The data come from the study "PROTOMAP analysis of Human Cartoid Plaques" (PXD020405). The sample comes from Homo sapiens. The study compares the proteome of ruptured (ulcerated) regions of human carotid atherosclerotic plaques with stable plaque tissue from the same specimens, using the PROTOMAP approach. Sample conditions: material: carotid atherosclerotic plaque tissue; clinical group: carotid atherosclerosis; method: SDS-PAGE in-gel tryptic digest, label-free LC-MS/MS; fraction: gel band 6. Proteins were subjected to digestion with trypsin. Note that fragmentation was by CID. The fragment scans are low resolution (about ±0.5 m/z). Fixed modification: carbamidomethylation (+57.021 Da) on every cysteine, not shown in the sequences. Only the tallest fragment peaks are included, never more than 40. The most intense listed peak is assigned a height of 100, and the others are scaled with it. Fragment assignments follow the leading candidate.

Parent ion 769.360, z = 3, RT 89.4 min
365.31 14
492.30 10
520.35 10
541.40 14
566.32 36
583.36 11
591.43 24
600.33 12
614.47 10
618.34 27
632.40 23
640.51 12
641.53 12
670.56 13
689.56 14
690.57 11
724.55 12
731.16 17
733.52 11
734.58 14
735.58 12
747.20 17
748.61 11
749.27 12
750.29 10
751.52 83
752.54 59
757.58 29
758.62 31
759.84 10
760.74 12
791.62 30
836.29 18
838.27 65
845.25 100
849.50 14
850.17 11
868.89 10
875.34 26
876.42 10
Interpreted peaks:
* 520.35 = y4
* 591.43 = y5
* 791.62 = y7
* 747.20 = y13++
* 845.25 = y15++
* 618.34 = b5
* 758.62 = b13++
* 600.33 = b5-H2O
Candidate: QECSIPVCGQD(me)QVTVAM(ox)TPR
Estimated confidence: 0.20
Close rivals: QE(me)CSIPVCGQDQVTVAM(ox)TPR, 0.10
The site of the modification is ambiguous.
Precursor neutral mass: 2305.058 Da